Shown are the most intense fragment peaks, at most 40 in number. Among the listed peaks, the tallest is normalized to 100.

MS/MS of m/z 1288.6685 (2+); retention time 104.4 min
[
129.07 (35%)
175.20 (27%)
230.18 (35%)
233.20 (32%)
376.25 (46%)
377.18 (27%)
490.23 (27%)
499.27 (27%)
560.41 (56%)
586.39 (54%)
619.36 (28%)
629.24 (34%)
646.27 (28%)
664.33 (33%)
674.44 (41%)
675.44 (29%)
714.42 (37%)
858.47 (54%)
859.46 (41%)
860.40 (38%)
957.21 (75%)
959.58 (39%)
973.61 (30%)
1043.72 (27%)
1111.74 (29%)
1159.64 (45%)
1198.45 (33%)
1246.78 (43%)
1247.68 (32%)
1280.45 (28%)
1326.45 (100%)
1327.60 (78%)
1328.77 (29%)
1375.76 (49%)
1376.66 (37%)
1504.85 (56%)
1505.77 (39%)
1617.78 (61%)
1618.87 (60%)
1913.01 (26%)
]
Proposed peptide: LFNDSSPVVLEESWDALNAITKK (99%)
Modifications: none; Monoisotopic mass: 2575.3170 Da; Intensity explained: 59%; Taxon: Homo sapiens
Assignments:
[
129.07 (35%) y1-H2O
175.20 (27%) unknown
230.18 (35%) unknown
233.20 (32%) a2
376.25 (46%) y3
377.18 (27%) unknown
490.23 (27%) b4
499.27 (27%) unknown
560.41 (56%) y5
586.39 (54%) unknown
619.36 (28%) unknown
629.24 (34%) unknown
646.27 (28%) b6-H2O
664.33 (33%) b6
674.44 (41%) y6
675.44 (29%) unknown
714.42 (37%) unknown
858.47 (54%) y8
859.46 (41%) unknown
860.40 (38%) unknown
957.21 (75%) y17^2
959.58 (39%) b9
973.61 (30%) y9
1043.72 (27%) unknown
1111.74 (29%) unknown
1159.64 (45%) y10
1198.45 (33%) unknown
1246.78 (43%) y11
1247.68 (32%) y11 13C
1280.45 (28%) precursor-NH3^2
1326.45 (100%) unknown
1327.60 (78%) unknown
1328.77 (29%) unknown
1375.76 (49%) y12
1376.66 (37%) y12 13C
1504.85 (56%) y13
1505.77 (39%) y13 13C
1617.78 (61%) y14
1618.87 (60%) y14 13C
1913.01 (26%) y17
]

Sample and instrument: Biological source: Homo sapiens. The sample: strain: HEK; material: cell lysate; extract: GFP-Trap immunoprecipitation, on-bead trypsin/LysC digest; time: 2 days after transfection. The digestion used trypsin. Precursors were fragmented using HCD; instrument: Orbitrap Fusion. MS2 resolution: low (0.5 m/z tolerance).